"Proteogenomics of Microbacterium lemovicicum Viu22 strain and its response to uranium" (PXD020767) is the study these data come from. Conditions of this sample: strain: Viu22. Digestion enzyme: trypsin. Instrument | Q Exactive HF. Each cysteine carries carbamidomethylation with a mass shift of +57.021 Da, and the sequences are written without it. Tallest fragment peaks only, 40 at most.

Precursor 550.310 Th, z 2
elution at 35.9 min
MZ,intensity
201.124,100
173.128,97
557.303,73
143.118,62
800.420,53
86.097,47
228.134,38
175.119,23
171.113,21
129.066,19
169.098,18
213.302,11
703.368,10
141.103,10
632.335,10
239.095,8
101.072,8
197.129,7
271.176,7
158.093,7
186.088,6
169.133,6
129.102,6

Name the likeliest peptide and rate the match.
  TVVPASEAVAR, high, 99%

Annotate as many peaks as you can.
141.10: int PA-CO, 143.12: int AV-CO, 158.09: y1-NH3, 169.10: int PA, 169.13: int VP-CO, 171.11: int AV, 173.13: a2, 175.12: y1, 197.13: int VP, 201.12: b2, 632.34: y6, 703.37: y7, 800.42: y8

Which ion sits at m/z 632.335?
The signal at m/z 632.335 is annotated y6: the last 6 residues (SEAVAR), charge 1+.